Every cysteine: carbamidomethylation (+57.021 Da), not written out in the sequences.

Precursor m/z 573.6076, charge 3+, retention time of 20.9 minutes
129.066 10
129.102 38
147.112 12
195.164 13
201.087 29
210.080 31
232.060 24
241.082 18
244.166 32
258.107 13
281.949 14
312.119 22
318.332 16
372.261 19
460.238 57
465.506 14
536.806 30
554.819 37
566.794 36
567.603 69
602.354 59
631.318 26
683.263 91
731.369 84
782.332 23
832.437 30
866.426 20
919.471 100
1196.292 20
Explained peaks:
147.112 → y1+
244.166 → y2+
372.261 → y3+
602.354 → y5+
832.437 → y7+
919.471 → y8+
460.238 → y8++
566.794 → y11++
631.318 → y12++
258.107 → b2+
129.102 → y1-H2O+
241.082 → b2-NH3+
312.119 → b3-NH3+
683.263 → b7-H2O+
782.332 → b8-H2O+
567.603 → precursor-H2O+++
201.087 → int(EA)
Best candidate: QEAEEGGVSTETEKPK
Confidence in the match: very high, 99%
Modified residues: none
Calculated mass: 1717.8006 Da
Matched intensity: 68%
Taxon: Homo sapiens
Order not shown by the fragments: Q1-E2, A3-E4, G6-V8, T10-E11, T12-E13

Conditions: Organism: Homo sapiens. The experiment used HCD for fragmentation.